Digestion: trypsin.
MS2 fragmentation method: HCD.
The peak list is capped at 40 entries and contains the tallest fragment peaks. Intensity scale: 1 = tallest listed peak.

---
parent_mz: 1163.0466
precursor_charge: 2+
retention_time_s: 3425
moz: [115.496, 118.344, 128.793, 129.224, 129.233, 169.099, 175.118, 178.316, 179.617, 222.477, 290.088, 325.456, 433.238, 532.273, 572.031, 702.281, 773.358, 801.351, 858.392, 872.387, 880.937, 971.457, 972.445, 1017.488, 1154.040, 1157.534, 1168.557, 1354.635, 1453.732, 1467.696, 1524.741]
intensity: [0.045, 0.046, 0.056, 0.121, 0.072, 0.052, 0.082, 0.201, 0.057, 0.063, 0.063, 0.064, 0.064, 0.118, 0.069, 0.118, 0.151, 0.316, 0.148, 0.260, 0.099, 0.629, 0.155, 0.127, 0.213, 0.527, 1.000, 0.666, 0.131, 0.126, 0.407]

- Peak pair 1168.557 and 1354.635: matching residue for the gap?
  The observed gap, 186.078, agrees with the residue mass of tryptophan (W), 186.079.

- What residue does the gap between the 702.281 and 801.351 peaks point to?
  That is a gap of 99.070, so it matches valine (V) (residue mass 99.068).

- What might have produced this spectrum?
  #1 YQTGDHVAVWPVNPNDEVER | 99%

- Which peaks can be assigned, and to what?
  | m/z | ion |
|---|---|
| 175.118 | y1 |
| 532.273 | y4 |
| 702.281 | b6 |
| 773.358 | a7 |
| 801.351 | b7 |
| 858.392 | y7 |
| 872.387 | b8 |
| 880.937 | y15^2+ |
| 971.457 | b9 |
| 1017.488 | y18^2+ |
| 1154.040 | prec-18^2+ |
| 1157.534 | b10 |
| 1168.557 | y10 |
| 1354.635 | y11 |
| 1467.696 | b13 |
| 1524.741 | y13 |

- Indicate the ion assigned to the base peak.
  The m/z 1168.557 peak is y10, meaning the last 10 residues (PVNPNDEVER), charge 1+.

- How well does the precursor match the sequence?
  Referenced to the computed m/z of 1163.0484, the error is -1.5 ppm.